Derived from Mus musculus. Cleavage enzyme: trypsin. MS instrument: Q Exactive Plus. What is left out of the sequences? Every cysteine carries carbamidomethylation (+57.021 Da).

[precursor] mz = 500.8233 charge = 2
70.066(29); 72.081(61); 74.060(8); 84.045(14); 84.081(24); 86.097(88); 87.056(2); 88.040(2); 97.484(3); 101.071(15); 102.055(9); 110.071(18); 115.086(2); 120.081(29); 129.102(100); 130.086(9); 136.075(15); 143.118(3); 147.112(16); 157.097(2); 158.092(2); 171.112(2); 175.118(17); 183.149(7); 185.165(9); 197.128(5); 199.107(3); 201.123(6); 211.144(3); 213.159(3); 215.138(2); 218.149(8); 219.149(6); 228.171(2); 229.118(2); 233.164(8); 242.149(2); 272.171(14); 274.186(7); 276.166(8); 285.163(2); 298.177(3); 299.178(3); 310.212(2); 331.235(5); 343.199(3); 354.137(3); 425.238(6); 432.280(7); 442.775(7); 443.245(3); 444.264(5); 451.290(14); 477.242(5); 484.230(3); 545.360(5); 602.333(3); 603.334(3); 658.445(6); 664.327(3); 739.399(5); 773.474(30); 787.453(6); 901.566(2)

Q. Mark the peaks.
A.
147.112,y1 +K
218.149,y2 +A
331.235,y3 +L
432.280,y4 +T
545.360,y5 +L
658.445,y6 +L
773.474,y7 +D
901.566,y8 +K
451.290,y8²⁺
228.171,b2 +VK
343.199,b3 +D
129.102,y1-H2O
130.086,y1-NH3
201.123,y2-NH3
442.775,y8-NH3²⁺
211.144,b2-NH3
443.245,internal DLLT
72.081,imm V
74.060,imm T
84.081,imm K-NH3
86.097,imm L/I
88.040,imm D

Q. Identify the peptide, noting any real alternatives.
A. VKDLLTLAK
ID confidence: very strong

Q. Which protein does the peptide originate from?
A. Cytospin-A (Specc1l, Q2KN98), residues 185 to 193.